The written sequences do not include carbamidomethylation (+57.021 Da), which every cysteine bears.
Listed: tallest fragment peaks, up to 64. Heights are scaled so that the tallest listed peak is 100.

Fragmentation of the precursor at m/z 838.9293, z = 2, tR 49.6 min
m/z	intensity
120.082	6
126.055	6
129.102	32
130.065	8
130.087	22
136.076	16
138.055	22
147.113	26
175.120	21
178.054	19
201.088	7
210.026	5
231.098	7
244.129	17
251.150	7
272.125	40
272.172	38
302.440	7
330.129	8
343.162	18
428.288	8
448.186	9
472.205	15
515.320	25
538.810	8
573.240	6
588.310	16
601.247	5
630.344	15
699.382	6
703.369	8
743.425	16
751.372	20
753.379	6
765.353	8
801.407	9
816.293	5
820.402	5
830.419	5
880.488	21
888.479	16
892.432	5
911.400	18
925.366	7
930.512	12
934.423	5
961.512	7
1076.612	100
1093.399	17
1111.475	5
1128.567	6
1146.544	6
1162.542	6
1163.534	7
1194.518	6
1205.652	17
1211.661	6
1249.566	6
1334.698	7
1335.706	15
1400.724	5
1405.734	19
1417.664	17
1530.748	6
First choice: N[+0.9840]GVAQ[+0.9840]EPVHLDSPAIK (high, 98%)
Elemental formula: C73H117N19O26 | Theoretical neutral mass: 1675.8417 Da | Error: +1.4 ppm | Bonds covered: 11 of 15 | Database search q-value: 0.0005 | Protein: Alpha-1B-glycoprotein (A1BG, P04217) | Taxon: Homo sapiens | Residues the ladder does not order: N1-V3, P7-V8, P13-A14
Fragment assignments:
129.102 y1-H2O
130.087 y1-NH3
147.113 y1
201.088 int(AQ[+0.9840])
244.129 a3
251.150 int(HL)
272.125 b3
330.129 int(AQ[+0.9840]E)
343.162 b4
428.288 y4
472.205 b5
515.320 y5
538.810 y10 2+
601.247 b6
630.344 y6
703.369 y13 2+
743.425 y7
830.419 p-NH3 2+
880.488 y8
934.423 b9
1076.612 y10
1162.542 b11
1205.652 y11
1249.566 b12
1334.698 y12
1405.734 y13
1417.664 b14
1530.748 b15

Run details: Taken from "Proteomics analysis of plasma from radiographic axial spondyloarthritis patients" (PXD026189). Organism of origin: Homo sapiens. Recorded for this sample: material: depleted plasma; treatment: adalimumab; clinical group: axial spondyloarthritis, non-responder. The enzyme used for digestion was trypsin. Acquired on Q Exactive HF.